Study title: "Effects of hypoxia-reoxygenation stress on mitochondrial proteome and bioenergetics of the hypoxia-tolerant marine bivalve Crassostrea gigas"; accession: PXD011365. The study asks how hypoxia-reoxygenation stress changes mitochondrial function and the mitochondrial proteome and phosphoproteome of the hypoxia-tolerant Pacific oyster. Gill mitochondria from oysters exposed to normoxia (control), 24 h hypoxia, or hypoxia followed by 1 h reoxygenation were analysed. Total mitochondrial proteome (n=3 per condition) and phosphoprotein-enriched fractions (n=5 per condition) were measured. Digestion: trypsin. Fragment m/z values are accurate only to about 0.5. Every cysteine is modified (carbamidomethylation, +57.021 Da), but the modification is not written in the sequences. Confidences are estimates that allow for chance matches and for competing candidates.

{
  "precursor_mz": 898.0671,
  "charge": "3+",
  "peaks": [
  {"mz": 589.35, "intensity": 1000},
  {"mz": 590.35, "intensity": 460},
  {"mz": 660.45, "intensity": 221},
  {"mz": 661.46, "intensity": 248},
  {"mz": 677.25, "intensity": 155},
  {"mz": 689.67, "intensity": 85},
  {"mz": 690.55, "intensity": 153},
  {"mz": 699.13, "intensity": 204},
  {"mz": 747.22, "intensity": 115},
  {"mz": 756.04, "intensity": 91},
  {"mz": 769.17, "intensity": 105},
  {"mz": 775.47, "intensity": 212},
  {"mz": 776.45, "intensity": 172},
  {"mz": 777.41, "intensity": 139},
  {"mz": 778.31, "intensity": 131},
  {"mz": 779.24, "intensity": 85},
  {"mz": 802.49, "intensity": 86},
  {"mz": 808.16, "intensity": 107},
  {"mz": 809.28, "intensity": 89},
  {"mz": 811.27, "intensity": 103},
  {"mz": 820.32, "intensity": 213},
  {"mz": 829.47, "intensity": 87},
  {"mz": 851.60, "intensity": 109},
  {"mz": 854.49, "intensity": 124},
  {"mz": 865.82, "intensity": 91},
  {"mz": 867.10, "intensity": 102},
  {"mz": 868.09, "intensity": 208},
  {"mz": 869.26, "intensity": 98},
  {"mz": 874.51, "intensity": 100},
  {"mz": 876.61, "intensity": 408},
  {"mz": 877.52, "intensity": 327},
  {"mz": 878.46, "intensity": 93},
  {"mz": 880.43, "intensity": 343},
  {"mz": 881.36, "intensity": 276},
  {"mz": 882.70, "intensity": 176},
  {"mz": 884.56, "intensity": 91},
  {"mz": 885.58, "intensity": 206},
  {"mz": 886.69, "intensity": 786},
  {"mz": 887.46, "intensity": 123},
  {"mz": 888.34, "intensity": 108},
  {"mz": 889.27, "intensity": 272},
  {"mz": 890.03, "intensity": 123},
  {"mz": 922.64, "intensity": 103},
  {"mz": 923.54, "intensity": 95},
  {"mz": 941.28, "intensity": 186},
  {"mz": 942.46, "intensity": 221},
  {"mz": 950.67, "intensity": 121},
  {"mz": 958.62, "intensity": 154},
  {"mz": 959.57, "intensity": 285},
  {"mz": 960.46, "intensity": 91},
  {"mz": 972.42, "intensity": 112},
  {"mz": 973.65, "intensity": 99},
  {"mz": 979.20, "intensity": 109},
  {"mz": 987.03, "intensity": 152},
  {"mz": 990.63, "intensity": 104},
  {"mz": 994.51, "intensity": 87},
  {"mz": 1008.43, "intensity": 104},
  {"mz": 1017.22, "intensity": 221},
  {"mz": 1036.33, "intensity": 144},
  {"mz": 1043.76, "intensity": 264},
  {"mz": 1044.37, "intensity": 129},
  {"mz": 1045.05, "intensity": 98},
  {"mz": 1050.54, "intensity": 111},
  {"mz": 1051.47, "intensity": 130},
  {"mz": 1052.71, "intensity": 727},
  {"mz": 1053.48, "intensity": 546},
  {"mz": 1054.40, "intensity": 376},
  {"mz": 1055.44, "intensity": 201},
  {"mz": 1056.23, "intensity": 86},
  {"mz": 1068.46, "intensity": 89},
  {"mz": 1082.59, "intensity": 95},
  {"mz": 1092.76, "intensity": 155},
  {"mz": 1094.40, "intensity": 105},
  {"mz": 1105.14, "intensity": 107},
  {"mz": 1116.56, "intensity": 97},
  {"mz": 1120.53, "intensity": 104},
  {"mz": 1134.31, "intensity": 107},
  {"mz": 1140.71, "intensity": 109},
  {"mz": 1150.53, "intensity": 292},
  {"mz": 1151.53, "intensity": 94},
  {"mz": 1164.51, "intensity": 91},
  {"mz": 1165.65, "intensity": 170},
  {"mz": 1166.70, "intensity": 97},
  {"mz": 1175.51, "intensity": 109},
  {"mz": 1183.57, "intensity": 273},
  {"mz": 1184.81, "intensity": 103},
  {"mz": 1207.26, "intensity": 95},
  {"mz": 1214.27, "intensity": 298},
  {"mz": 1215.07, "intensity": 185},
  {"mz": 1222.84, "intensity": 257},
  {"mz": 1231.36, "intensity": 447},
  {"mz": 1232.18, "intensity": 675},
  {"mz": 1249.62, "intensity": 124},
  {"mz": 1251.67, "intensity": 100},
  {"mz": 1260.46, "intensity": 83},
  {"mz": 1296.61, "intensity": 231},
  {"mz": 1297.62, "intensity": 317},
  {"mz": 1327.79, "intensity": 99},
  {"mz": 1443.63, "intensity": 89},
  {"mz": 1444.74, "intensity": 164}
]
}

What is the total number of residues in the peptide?
The peptide has 24 residues.

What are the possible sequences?
SCQDADTYIEIFDGSNTDAPFLGR
Posterior probability: 0.99

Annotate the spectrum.
y5 = 589.35 | b19 2+ = 1052.71 | y5 M+1 = 590.35 | b22 2+ = 1231.36 | y8 or y16 2+ = 876.61 | b17 2+ = 959.57 | b10 = 1183.57 | b11 = 1296.61 | y6 = 660.45 | b18 2+ = 1017.22 | y7 = 775.47 | y13 2+ = 699.13 | b8 = 941.28 | b6 = 677.25 | y12 = 1249.62 | y9 = 990.63 | b12 = 1443.63